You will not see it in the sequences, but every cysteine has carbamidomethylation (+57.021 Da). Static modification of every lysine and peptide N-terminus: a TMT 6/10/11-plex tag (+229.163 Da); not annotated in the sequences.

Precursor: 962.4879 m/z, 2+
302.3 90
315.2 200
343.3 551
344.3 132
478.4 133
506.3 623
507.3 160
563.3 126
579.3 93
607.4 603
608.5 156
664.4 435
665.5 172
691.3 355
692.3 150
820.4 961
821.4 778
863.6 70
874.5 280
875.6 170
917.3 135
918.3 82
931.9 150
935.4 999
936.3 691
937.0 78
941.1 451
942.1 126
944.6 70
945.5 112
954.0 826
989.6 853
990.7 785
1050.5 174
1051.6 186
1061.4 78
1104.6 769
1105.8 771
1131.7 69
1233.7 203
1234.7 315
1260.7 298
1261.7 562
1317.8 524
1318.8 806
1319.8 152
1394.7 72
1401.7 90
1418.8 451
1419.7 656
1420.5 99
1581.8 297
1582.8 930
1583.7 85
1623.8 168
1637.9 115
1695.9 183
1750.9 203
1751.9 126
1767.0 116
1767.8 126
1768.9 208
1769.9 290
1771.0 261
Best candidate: LYTGPLDDECATAIR
Est. probability: 99%
Modified residues: only the fixed ones
Calculated monoisotopic mass: 1922.9611 Da
Error: +0.1 ppm
Share of listed intensity explained: 54%
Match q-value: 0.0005
Matched peaks:
315.2 → a1
343.3 → b1
478.4 → a2
506.3 → b2
507.3 → b2 M+1
579.3 → a3
607.4 → b3
608.5 → b3 M+1
664.4 → b4
665.5 → b4 M+1
691.3 → y6
692.3 → y6 M+1
820.4 → y7
874.5 → b6
875.6 → b6 M+1
917.3 → y8-H2O
918.3 → y8-H2O M+1
935.4 → y8
936.3 → y8 M+1
954.0 → precursor-H2O++
989.6 → b7
1050.5 → y9
1104.6 → b8
1233.7 → b9
1260.7 → y11
1317.8 → y12
1401.7 → y13-NH3
1418.8 → y13
1581.8 → y14

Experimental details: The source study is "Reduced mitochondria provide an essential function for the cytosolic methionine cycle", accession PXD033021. Species: Paratrimastix pyriformis. The sample: material: cells; tmt channels: differential centrifugation subcellular fractions (LOPIT). Proteins were subjected to digestion with trypsin. Mass spectrometer Orbitrap Fusion, fragmentation CID. The fragment scans are low resolution (about ±0.5 m/z).